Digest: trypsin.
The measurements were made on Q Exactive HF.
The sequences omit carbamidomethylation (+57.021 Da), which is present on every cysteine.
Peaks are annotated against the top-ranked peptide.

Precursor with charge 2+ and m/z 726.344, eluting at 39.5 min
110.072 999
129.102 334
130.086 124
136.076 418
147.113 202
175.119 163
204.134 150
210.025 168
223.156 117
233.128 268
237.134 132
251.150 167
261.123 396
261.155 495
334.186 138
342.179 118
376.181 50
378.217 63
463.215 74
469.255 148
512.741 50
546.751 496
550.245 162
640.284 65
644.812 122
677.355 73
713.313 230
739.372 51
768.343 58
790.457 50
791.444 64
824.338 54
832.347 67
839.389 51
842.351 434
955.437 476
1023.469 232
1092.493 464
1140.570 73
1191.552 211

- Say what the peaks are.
  y1 +K = 147.113, y2 +G = 204.134, y3 +G = 261.155, y4 +D = 376.181, y5 +S = 463.215, y6 +S = 550.245, y7 +Y = 713.313, y8 +E = 842.351, y9 +L = 955.437, y10 +H = 1092.493, y10++ = 546.751, y12++ +PV = 644.812, b2 +YP = 261.123, b6 = 739.372, y1-H2O = 129.102, y1-NH3 = 130.086, y8-H2O = 824.338, b3-H2O = 342.179, a2 = 233.128, HL-CO internal = 223.156, VH internal = 237.134, HL internal = 251.150, PVH internal = 334.186, H immonium = 110.072, Y immonium = 136.076

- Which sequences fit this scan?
  YPVHLEYSSDGGK (confidence 99%)

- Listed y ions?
  y1, y2, y3, y4, y5, y6, y7, y8, y9, y10 and y12.

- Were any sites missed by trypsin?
  No missed sites.

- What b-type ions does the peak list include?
  b2 and b6.